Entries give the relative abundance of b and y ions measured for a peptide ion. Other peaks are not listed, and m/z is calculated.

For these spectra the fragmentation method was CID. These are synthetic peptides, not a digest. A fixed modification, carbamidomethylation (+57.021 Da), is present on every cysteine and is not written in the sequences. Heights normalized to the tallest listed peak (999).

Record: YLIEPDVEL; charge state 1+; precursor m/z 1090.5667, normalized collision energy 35
m=360.213;h=9 y3
m=390.239;h=15 b3
m=475.240;h=16 y4
m=519.281;h=75 b4
m=572.293;h=999 y5
m=616.334;h=6 b5
m=701.335;h=224 y6
m=731.361;h=70 b6
m=814.419;h=90 y7
m=830.429;h=733 b7
m=927.503;h=4 y8
m=959.472;h=610 b8

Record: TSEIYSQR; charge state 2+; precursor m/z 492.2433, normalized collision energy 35
m=175.119;h=33 y1
m=189.087;h=154 b2
m=277.140;h=21 y4(2+)
m=303.178;h=69 y2
m=318.130;h=226 b3
m=333.682;h=1 y5(2+)
m=390.210;h=375 y3
m=398.203;h=92 y6(2+)
m=431.214;h=412 b4
m=441.719;h=56 y7(2+)
m=553.273;h=999 y4
m=594.277;h=142 b5
m=666.357;h=479 y5
m=681.309;h=19 b6
m=795.400;h=504 y6
m=809.368;h=28 b7
m=882.432;h=21 y7

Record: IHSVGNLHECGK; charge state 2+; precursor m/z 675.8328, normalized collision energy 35
m=204.134;h=6 y2
m=251.150;h=422 b2
m=338.182;h=102 b3
m=361.203;h=2 b7(2+)
m=364.165;h=110 y3
m=372.179;h=5 y6(2+)
m=429.200;h=5 y7(2+)
m=437.251;h=32 b4
m=457.711;h=18 y8(2+)
m=493.208;h=88 y4
m=494.254;h=88 b9(2+)
m=494.272;h=88 b5
m=550.761;h=61 y10(2+)
m=574.269;h=31 b10(2+)
m=602.780;h=74 b11(2+)
m=608.315;h=43 b6
m=619.291;h=431 y11(2+)
m=630.266;h=192 y5
m=721.399;h=101 b7
m=743.350;h=62 y6
m=857.393;h=70 y7
m=858.458;h=146 b8
m=914.415;h=377 y8
m=987.501;h=96 b9
m=1013.483;h=234 y9
m=1100.515;h=999 y10
m=1147.531;h=38 b10
m=1204.553;h=16 b11